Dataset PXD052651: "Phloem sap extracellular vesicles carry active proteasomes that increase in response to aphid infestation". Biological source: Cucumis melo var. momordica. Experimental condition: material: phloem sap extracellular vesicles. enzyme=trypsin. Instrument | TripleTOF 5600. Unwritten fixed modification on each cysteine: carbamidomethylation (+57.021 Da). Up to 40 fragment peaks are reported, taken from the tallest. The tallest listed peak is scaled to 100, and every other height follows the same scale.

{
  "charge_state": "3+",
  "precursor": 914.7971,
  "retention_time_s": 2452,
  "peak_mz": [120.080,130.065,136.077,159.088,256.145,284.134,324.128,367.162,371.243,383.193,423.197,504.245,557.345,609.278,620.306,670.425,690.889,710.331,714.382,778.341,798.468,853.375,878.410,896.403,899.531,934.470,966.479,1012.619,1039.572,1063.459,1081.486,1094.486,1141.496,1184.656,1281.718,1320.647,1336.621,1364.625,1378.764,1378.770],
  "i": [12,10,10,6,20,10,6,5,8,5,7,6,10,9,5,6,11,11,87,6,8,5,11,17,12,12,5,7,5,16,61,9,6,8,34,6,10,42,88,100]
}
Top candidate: EGHVWTWGQPWPPGDITQISVPVR
Estimated confidence: 99%
Elemental formula: C128H184N34O34 | Bonds covered: 15 of 23 | Taxon: Cucumis melo | Stretches of unproven order: E1-H3, G8-Q9, P10-W11, G14-D15, S20-V21, P22-R24
Marked peaks: 324.128 -> b3 | 367.162 -> internal-PPGD | 371.243 -> y3 | 383.193 -> internal-PGDI | 423.197 -> b4 | 557.345 -> y5 | 609.278 -> b5 | 670.425 -> y6 | 710.331 -> b6 | 798.468 -> y7 | 878.410 -> b7-H2O | 896.403 -> b7 | 899.531 -> y8 | 1012.619 -> y9 | 1063.459 -> b9-H2O | 1081.486 -> b9 | 1184.656 -> y11 | 1281.718 -> y12 | 1336.621 -> a11 | 1364.625 -> b11 | 1378.770 -> y13